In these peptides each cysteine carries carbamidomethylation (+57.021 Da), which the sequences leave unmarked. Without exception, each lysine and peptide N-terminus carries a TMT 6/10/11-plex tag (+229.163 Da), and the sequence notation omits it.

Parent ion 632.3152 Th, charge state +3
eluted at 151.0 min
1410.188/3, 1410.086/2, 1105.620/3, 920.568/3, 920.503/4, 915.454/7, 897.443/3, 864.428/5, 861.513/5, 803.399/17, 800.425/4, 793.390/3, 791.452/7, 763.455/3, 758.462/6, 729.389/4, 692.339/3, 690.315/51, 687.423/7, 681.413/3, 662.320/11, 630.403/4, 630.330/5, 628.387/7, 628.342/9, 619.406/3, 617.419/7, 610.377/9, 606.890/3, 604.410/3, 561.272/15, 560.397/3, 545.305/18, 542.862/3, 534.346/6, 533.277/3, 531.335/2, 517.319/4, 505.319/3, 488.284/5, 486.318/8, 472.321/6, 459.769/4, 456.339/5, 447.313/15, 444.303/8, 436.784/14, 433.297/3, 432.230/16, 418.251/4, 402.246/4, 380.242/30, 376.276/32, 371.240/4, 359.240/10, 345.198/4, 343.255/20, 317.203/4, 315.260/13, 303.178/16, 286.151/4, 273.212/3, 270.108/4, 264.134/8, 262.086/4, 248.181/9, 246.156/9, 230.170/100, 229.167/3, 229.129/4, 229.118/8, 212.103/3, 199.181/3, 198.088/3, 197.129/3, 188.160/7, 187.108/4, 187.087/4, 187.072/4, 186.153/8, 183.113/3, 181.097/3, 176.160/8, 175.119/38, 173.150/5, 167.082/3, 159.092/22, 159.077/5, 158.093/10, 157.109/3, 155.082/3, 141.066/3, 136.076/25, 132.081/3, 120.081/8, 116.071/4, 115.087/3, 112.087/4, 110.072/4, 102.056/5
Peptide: SDEEIIDATM(+15.99)GELAR (confidence 0.99)
Modifications: oxidation on M10; Backbone bonds with an ion: 13 of 14; Stretches of unproven order: I6-D7
Peak annotations:
mz,ion
102.056,immonium E
112.087,immonium R-17
157.109,y1-18
158.093,y1-17
175.119,y1
229.129,y2-17
230.170,tag ion
246.156,y2
317.203,b1
359.240,y3
432.230,b2
488.284,y4
533.277,a3
545.305,y5
561.272,b3
628.342,y6-64
662.320,a4
690.315,b4
692.339,y6
729.389,y7-64
793.390,y7
800.425,y8-64
803.399,b5
864.428,y8
915.454,y9-64

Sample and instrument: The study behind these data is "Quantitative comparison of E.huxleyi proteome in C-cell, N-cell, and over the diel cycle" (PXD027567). The sample comes from Emiliania huxleyi. The sample was digested using trypsin. Precursors were fragmented using HCD; instrument: Q Exactive HF.